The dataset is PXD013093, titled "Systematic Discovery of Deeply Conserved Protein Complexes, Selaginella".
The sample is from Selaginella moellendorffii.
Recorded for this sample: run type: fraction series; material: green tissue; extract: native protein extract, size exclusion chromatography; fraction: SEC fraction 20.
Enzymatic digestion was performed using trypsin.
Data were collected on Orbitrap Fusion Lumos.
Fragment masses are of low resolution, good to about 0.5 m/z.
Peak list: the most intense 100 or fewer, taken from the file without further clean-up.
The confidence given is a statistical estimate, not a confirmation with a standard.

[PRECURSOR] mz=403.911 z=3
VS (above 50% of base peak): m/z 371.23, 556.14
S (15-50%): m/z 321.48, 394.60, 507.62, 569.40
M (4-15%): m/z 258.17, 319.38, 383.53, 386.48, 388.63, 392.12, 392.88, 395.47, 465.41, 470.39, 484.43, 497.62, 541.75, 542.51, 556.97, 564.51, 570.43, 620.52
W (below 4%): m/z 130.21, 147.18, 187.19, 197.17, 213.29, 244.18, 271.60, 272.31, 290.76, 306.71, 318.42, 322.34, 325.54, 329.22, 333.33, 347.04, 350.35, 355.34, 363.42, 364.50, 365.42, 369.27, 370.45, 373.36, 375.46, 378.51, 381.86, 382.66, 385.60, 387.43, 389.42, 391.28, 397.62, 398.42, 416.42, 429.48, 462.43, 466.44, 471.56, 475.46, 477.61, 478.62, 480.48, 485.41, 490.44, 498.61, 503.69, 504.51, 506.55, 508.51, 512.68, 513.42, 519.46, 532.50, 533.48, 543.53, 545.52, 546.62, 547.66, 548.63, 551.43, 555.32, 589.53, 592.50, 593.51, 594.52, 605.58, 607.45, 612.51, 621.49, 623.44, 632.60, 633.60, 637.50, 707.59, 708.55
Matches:
* VPGVTDVGLKPK (confident, 99%)
Modified residues: none
Formula: C55H96N14O16
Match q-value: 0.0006
Neutral mass: 1208.711 Da
Peak assignments: 147.18 is y1; 542.51 is y5; 321.48 is y6 2+; 507.62 is y10 2+; 556.14 is y11 2+; 371.23 is y11 3+; 569.40 is b6; 543.53 is y5 isotope; 570.43 is b6 isotope